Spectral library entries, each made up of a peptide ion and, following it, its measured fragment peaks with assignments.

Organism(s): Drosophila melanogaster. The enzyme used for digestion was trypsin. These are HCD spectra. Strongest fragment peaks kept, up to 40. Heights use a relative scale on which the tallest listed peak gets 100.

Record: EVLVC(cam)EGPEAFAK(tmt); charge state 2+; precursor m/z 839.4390
(110.072 19)
(120.081 14) [imm(F)]
(133.043 17) [imm(C(cam))]
(136.076 21)
(147.113 6)
(155.082 8) [internal-GP]
(169.097 6)
(175.119 16)
(183.113 13)
(185.165 18) [internal-VL-CO]
(199.071 6)
(201.124 63) [a2+]
(211.108 13) [b2-H2O+]
(213.160 11) [internal-VL]
(227.103 13) [internal-PE]
(229.119 100) [b2+]
(230.170 59) [intact tag]
(248.181 9)
(260.107 10) [internal-VC(cam)]
(262.086 7) [internal-C(cam)E-CO]
(284.125 7) [internal-EGP]
(290.081 19) [internal-C(cam)E]
(296.198 5)
(298.140 19) [internal-PEA]
(324.192 19) [b3-H2O+]
(329.239 10)
(342.203 39) [b3+]
(347.103 16) [internal-C(cam)EG]
(355.162 5) [internal-GPEA]
(376.276 45) [y1+]
(447.314 53) [y2+]
(594.383 54) [y3+]
(665.420 37) [y4+]
(794.464 8) [y5+]
(891.516 42) [y6+]
(948.538 54) [y7+]
(1059.571 6) [y8-H2O+]
(1077.581 18) [y8+]
(1237.611 24) [y9+]
(1336.675 6) [y10+]
ID confidence: 99%

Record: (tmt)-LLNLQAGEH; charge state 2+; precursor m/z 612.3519
(102.055 6) [imm(E)]
(106.118 8)
(110.072 99) [imm(H)]
(120.081 8)
(120.738 8)
(156.077 100) [y1+]
(160.748 5)
(167.055 13)
(175.119 5)
(188.160 9)
(212.440 11)
(212.450 21)
(212.456 13)
(221.103 8)
(224.514 7)
(230.170 65) [intact tag]
(230.177 7)
(239.095 11)
(241.092 5)
(248.181 5)
(249.098 13)
(267.109 10) [y2-H2O+]
(285.010 17)
(286.010 8)
(287.007 14)
(299.062 12)
(301.058 8)
(307.104 8)
(315.259 18) [a1+]
(343.254 42) [b1+]
(355.069 7)
(357.066 8)
(376.276 11)
(456.338 34) [b2+]
(542.387 8) [a3+]
(570.382 76) [b3+]
(572.323 5)
(655.471 10) [a4+]
(683.467 20) [b4+]
(811.523 6) [b5+]
ID confidence: 99%

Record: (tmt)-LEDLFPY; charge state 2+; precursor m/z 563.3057
(103.055 3)
(106.110 5)
(106.112 4)
(120.081 39) [imm(F)]
(120.731 5)
(136.076 7) [imm(Y)]
(138.594 3)
(138.597 3)
(160.739 4)
(173.150 3)
(176.160 5)
(182.081 4) [y1+]
(186.153 4)
(188.160 6)
(188.644 4)
(213.752 8)
(213.758 8)
(229.187 3)
(230.170 88) [intact tag]
(230.176 9)
(250.192 3)
(263.139 10)
(273.212 26)
(276.152 3)
(279.134 35) [y2+]
(301.207 26)
(301.981 4)
(315.259 4) [a1+]
(343.254 12) [b1+]
(376.276 7)
(444.303 3) [a2+]
(472.297 12) [b2+]
(489.323 4)
(515.340 8)
(545.313 3)
(587.324 100) [b3+]
(672.414 6) [a4+]
(700.408 8) [b4+]
(819.485 5)
(1098.346 3)
ID confidence: 98%

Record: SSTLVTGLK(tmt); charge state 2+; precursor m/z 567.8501
(110.072 42)
(120.081 12)
(136.076 10)
(147.076 6) [a2+]
(147.113 5)
(157.061 9) [b2-H2O+]
(169.134 9)
(171.077 7)
(175.071 5) [b2+]
(175.119 14)
(185.165 9)
(187.144 24) [internal-TL-CO]
(197.129 8) [internal-TL-H2O]
(201.124 9) [internal-VT]
(212.104 6)
(215.139 15) [internal-TL]
(230.171 43) [intact tag]
(240.098 46)
(241.082 5)
(248.181 6)
(258.109 88) [b3-H2O+]
(276.120 24) [b3+]
(284.161 5)
(325.188 5)
(343.198 5)
(353.183 6)
(361.209 5) [a4+]
(371.193 16) [b4-H2O+]
(376.277 53) [y1+]
(389.204 7) [b4+]
(489.361 18) [y2+]
(542.352 6)
(546.383 56) [y3+]
(548.324 6)
(549.318 6)
(550.320 10)
(603.406 5)
(647.430 100) [y4+]
(680.348 6)
(746.499 31) [y5+]
ID confidence: 99%